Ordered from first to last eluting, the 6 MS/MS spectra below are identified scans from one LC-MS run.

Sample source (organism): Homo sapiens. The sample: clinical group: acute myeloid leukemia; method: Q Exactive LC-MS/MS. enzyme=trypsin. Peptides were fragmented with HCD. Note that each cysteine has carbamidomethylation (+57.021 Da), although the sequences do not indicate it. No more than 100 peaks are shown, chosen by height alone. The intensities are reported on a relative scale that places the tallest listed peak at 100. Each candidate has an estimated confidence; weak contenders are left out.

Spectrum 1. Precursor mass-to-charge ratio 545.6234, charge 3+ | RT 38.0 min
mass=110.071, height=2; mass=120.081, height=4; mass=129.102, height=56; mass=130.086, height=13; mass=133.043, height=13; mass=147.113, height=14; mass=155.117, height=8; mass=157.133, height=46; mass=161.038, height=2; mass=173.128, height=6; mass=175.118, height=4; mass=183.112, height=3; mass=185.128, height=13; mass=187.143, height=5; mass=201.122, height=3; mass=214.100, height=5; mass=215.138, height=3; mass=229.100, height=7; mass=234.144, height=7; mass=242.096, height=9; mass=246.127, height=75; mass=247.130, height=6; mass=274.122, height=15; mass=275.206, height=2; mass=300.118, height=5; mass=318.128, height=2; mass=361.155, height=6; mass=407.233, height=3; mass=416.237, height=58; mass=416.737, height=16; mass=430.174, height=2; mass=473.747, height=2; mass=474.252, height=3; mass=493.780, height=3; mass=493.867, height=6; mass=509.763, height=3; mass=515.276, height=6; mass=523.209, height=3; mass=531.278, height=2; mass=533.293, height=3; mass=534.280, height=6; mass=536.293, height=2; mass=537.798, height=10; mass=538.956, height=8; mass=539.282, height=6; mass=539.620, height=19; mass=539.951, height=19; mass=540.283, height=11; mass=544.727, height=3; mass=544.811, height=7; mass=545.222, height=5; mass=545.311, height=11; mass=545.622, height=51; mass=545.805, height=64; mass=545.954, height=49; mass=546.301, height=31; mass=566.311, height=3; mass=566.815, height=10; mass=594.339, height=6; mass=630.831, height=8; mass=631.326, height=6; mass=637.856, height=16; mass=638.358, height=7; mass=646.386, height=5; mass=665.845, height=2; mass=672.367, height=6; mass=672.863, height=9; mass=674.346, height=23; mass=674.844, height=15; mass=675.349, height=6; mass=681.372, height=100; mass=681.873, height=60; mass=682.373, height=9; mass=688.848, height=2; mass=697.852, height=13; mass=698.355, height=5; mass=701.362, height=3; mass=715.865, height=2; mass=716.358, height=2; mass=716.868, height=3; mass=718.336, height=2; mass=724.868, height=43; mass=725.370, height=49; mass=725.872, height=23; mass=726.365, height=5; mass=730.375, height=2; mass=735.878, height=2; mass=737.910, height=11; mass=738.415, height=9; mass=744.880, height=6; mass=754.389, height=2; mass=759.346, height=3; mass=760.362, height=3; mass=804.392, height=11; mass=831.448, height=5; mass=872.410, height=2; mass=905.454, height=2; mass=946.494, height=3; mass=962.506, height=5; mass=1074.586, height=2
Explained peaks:
147.113,y1
234.144,y2
416.237,y7^2
946.494,y8
473.747,y8^2
1074.586,y9
537.798,y9^2
594.339,y10^2
637.856,y11^2
681.372,y12^2
737.910,y13^2
274.122,b2
361.155,b3
804.392,b7
665.845,b11^2
701.362,b12^2
744.880,b13^2
129.102,y1-H2O
130.086,y1-NH3
407.233,y7-H2O^2
672.367,y12-H2O^2
672.863,y12-NH3^2
430.174,b4-H2O
735.878,b13-H2O^2
133.043,a1
246.127,a2
539.620,precursor-H2O^3
545.622,precursor^3
173.128,internal LS-CO
183.112,internal LS-H2O
201.122,internal LS
247.130,a2 13C
416.737,y7^2 13C
539.951,precursor-H2O^3 13C
540.283,precursor-H2O^3 13C2
545.954,precursor^3 13C
638.358,y11^2 13C
681.873,y12^2 13C
682.373,y12^2 13C2
738.415,y13^2 13C
Hits:
* CLSSLKDERIQASK (prob. 99%)
Taxon: Homo sapiens
Observed mass: 1633.848 Da

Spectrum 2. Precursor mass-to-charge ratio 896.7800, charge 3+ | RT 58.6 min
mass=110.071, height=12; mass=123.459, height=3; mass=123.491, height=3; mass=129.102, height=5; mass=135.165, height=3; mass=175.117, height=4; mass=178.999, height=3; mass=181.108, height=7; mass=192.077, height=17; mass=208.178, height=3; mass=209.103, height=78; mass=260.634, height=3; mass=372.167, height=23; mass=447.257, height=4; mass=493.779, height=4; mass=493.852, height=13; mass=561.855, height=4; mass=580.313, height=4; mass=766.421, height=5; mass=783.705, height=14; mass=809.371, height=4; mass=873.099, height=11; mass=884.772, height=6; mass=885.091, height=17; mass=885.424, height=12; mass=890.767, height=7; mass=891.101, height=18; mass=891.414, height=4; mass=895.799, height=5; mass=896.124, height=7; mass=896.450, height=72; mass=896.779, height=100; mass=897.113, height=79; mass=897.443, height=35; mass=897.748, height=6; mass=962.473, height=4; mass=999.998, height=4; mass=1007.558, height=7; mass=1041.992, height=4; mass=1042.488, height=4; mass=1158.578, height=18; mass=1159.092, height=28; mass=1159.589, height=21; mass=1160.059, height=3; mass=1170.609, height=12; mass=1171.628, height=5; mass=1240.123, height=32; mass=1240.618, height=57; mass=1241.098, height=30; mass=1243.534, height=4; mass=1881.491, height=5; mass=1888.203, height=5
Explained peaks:
175.117,y1
580.313,y4
766.421,y6
1007.558,y8
1170.609,y9
1158.578,y20^2
1240.123,y21^2
209.103,b2
372.167,b3
181.108,a2
890.767,precursor-NH3^3
896.450,precursor^3
110.071,immonium H
891.101,precursor-NH3^3 13C
896.779,precursor^3 13C
897.113,precursor^3 13C2
897.443,precursor^3 13C3
1240.618,y21^2 13C
Hits:
* AHYGGFTVQNEANKYQISVNKYR at M+1 (prob. 85%)
Taxon: Homo sapiens
Observed mass: 2687.318 Da (M+1 peak)

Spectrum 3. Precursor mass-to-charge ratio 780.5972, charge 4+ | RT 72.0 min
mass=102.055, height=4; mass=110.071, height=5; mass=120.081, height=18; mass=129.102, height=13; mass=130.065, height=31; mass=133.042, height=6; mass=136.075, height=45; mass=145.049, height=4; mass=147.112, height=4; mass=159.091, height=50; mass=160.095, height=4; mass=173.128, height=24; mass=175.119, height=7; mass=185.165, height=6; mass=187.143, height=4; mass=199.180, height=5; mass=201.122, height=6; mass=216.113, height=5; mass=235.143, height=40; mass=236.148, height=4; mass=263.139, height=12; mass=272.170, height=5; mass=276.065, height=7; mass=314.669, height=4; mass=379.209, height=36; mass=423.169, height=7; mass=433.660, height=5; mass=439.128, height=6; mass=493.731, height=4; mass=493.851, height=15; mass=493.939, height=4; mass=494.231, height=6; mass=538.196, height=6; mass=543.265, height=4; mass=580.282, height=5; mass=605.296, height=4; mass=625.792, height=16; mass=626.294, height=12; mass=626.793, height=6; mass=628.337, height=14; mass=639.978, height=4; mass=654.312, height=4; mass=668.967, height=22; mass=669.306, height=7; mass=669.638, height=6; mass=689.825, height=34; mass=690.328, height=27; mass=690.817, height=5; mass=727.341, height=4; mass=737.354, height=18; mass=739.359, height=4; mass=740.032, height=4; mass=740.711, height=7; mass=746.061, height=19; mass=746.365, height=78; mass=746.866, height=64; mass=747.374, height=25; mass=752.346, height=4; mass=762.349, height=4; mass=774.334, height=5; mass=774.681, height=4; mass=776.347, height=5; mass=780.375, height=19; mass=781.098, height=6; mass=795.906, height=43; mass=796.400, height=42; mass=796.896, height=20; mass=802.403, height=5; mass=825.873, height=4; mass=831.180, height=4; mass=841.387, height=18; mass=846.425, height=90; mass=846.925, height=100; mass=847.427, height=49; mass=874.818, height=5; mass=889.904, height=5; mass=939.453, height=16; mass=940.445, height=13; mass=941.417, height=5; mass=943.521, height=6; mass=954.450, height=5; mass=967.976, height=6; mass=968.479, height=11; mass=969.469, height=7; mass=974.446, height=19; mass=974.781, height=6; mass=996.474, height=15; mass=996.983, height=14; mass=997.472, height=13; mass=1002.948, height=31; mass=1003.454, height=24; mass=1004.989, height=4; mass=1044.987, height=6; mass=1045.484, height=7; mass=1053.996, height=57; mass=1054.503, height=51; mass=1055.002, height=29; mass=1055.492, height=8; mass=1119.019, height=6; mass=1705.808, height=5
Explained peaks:
175.119,y1
379.209,y3
494.231,y4
737.354,y7
625.792,y11^2
689.825,y12^2
746.365,y13^2
795.906,y14^2
846.425,y15^2
939.453,y16^2
967.976,y17^2
996.474,y18^2
1053.996,y19^2
263.139,b2
423.169,b3
538.196,b4
1044.987,y19-H2O^2
235.143,a2
776.347,precursor-NH3^4
173.128,internal TV-CO
201.122,internal TV
276.065,internal CD
439.128,internal YCD
102.055,immonium E
120.081,immonium F
133.042,immonium C(cam)
136.075,immonium Y
159.091,immonium W
160.095,immonium W 13C
236.148,a2 13C
626.294,y11^2 13C
626.793,y11^2 13C2
690.328,y12^2 13C
746.866,y13^2 13C
747.374,y13^2 13C2
846.925,y15^2 13C
847.427,y15^2 13C2
968.479,y17^2 13C
996.983,y18^2 13C
1045.484,y19-H2O^2 13C
1054.503,y19^2 13C
1055.002,y19^2 13C2
Hits:
* VYCDMNTEN[+0.9840]GGWTVIQNRQDGSVDFGR (prob. 95%)
Taxon: Homo sapiens
Observed mass: 3118.360 Da

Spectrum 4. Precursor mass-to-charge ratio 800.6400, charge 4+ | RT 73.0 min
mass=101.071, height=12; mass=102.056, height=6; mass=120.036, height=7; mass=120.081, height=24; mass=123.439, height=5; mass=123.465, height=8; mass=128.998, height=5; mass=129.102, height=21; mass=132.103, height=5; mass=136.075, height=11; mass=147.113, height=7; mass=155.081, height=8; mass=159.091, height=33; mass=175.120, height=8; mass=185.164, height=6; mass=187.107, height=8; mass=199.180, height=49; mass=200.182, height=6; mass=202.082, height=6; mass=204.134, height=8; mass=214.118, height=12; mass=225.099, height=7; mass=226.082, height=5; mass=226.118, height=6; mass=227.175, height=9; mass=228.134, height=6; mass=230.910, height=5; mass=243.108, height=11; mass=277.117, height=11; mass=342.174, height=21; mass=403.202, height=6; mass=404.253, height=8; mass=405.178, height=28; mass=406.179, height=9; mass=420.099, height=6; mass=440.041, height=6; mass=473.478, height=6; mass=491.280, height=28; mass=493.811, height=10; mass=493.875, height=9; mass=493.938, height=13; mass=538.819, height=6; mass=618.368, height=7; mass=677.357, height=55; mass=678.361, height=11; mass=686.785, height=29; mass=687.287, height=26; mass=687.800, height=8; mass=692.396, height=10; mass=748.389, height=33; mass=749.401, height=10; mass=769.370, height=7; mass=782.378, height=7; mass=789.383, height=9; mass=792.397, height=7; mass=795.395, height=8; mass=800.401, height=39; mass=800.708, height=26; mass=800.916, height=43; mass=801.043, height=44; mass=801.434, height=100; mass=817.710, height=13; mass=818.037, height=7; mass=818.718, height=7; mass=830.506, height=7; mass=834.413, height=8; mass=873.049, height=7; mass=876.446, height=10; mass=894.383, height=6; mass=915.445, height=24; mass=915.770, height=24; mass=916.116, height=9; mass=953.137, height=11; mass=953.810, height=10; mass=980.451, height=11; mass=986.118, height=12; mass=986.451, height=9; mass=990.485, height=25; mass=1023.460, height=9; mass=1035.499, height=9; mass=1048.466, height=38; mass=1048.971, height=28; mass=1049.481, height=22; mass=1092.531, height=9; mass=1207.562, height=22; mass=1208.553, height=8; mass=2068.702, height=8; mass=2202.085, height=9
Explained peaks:
147.113,y1
204.134,y2
404.253,y4
491.280,y5
677.357,y6
748.389,y7
876.446,y8
990.485,y9
227.175,b2
1092.531,b10
1207.562,b11
789.383,b14^2
1048.466,b18^2
817.710,b21^3
129.102,y1-H2O
187.107,y2-NH3
199.180,a2
225.099,internal SH
228.134,internal LN
243.108,internal NQ
101.071,immonium Q
102.056,immonium E
159.091,immonium W
200.182,a2 13C
678.361,y6 13C
818.037,b21^3 13C
1048.971,b18^2 13C
1049.481,b18^2 13C2
Hits:
* LIQSHPESAEDLQEKCTELNQAWSSLGK at M+1 (prob. 90%)
Taxon: Homo sapiens
Observed mass: 3198.531 Da (M+1 peak)

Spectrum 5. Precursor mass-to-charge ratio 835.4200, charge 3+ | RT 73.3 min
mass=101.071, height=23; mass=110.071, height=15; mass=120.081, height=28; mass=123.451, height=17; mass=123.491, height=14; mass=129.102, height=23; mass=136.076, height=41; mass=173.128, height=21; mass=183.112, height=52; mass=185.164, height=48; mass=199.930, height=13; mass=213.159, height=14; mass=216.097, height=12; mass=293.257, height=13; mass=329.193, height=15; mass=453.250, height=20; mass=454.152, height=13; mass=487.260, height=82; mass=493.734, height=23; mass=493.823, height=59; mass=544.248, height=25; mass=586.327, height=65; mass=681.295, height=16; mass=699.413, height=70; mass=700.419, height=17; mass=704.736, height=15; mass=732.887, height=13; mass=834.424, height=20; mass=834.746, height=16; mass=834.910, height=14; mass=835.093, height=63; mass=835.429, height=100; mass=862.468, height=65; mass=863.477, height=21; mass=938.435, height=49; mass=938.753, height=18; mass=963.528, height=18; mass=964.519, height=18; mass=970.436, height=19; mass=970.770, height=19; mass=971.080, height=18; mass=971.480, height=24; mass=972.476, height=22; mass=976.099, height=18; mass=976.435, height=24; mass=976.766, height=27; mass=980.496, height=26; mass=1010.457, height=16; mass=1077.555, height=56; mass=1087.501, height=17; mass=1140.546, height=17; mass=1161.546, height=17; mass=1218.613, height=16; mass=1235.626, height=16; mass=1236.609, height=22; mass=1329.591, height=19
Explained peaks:
329.193,y3
487.260,y5
586.327,y6
699.413,y7
862.468,y8
963.528,y9
1077.555,y10
1235.626,y12
980.496,y19^2
213.159,b2
544.248,b5
1140.546,b11
1218.613,y12-NH3
971.480,y19-H2O^2
681.295,b7-NH3
1010.457,b10-NH3
185.164,a2
216.097,internal TN
101.071,immonium Q
136.076,immonium Y
700.419,y7 13C
863.477,y8 13C
Hits:
* VLGCNPGPMTLQGTNTYLVGTGPR at M+1 (prob. 90%)
Taxon: Homo sapiens
Observed mass: 2503.238 Da (M+1 peak)

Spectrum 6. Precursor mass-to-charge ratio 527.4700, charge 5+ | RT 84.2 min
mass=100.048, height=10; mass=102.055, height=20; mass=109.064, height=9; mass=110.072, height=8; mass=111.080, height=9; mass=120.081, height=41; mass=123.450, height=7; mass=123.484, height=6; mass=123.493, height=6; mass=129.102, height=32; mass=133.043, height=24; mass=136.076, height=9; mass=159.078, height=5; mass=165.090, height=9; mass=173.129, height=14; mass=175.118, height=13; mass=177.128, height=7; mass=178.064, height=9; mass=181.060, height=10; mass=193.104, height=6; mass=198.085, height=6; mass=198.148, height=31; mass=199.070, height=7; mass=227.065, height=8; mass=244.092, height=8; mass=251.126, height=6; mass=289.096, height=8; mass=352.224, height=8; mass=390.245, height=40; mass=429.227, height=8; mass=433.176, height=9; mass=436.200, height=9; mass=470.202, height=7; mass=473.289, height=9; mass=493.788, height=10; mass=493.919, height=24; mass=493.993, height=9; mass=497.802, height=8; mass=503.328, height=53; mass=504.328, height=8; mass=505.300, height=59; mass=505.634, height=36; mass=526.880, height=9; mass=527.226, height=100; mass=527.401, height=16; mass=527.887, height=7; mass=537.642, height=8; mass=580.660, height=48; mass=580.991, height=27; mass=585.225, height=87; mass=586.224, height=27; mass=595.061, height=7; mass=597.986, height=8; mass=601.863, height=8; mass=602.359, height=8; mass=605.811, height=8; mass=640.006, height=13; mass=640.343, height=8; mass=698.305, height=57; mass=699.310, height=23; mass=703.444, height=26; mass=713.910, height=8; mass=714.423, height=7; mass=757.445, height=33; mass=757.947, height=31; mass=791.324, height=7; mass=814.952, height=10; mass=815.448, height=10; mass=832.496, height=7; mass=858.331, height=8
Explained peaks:
175.118,y1
390.245,y3
503.328,y4
703.444,y6
352.224,y6^2
832.496,y7
473.289,y8^2
601.863,y10^2
757.445,y13^2
505.300,y13^3
814.952,y14^2
227.065,b2-H2O
470.202,b4-H2O
585.225,b5-H2O
698.305,b6-H2O
858.331,b7-H2O
102.055,a1
244.092,internal QD
289.096,internal CQ
133.043,immonium C(cam)
504.328,y4 13C
505.634,y13^3 13C
586.224,b5-H2O 13C
602.359,y10^2 13C
699.310,b6-H2O 13C
757.947,y13^2 13C
815.448,y14^2 13C
Hits:
* EDSRDLCQDPTIKELESIISKR at M+1 (prob. 85%)
Taxon: Homo sapiens
Observed mass: 2632.314 Da (M+1 peak)